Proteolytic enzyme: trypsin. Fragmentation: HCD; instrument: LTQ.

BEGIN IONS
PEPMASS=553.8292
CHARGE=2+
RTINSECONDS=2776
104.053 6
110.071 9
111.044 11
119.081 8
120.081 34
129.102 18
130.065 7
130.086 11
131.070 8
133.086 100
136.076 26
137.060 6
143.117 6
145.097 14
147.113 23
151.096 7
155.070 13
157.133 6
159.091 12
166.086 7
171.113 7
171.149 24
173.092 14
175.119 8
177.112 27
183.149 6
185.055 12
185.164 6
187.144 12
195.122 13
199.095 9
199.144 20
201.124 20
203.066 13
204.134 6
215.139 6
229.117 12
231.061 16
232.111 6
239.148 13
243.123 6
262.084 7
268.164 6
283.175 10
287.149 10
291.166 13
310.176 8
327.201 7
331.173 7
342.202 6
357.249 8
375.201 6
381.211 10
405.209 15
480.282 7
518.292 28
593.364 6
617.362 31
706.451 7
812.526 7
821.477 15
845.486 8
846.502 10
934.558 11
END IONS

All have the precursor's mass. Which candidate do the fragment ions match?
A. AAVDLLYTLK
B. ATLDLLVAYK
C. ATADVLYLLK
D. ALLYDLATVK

The peptide is ATLDLLVAYK (B). Matched fragment ions of the b and y series: 1 for A, 9 for B, 3 for C and 1 for D.

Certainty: high
Ions assigned:
  147.11 y1
  310.18 y2
  381.21 y3
  480.28 y4
  593.36 y5
  706.45 y6
  821.48 y7
  934.56 y8
  173.09 b2
  129.10 y1-H2O
  130.09 y1-NH3
  268.16 b3-H2O
  145.10 a2
  136.08 imm Y